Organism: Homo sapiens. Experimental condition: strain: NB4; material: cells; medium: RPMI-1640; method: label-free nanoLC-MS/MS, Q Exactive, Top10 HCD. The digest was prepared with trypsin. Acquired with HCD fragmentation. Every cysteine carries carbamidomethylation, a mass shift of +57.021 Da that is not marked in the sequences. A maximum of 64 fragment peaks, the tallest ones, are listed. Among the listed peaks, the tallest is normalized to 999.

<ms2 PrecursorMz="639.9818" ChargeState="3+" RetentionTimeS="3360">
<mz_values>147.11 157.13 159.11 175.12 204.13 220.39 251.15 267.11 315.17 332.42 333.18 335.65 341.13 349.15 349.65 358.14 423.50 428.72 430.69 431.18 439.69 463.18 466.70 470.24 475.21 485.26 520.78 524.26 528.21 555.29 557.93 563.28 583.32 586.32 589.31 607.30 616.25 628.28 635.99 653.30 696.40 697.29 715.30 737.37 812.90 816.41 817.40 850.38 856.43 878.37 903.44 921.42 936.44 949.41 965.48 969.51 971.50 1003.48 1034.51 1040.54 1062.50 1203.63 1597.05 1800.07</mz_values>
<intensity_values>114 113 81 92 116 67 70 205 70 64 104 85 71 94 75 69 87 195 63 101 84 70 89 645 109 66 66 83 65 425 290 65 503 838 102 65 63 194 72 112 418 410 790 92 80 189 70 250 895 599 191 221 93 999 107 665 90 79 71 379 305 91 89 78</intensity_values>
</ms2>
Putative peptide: ARDNNGSYALCLLHEGK
ID confidence: confident
Modifications: only the fixed ones; Elemental formula: C80H128N26O27S; Error: +3.8 ppm; Organism: Homo sapiens
Fragment assignments: 147.11: y1, 204.13: y2, 267.11: internal HE, 315.17: y3-H2O, 333.18: y3, 349.15: b7-H2O²⁺, 349.65: b7-NH3²⁺, 428.72: y7²⁺, 430.69: b8-H2O²⁺, 439.69: b8²⁺, 466.70: b9-NH3²⁺, 470.24: y4, 475.21: b9²⁺, 485.26: y8²⁺, 520.78: y9²⁺, 524.26: internal CLLH, 583.32: y5, 628.28: b6, 696.40: y6, 715.30: b7, 850.38: a8, 856.43: y7, 878.37: b8, 949.41: b9, 969.51: y8, 1034.51: a10, 1040.54: y9, 1062.50: b10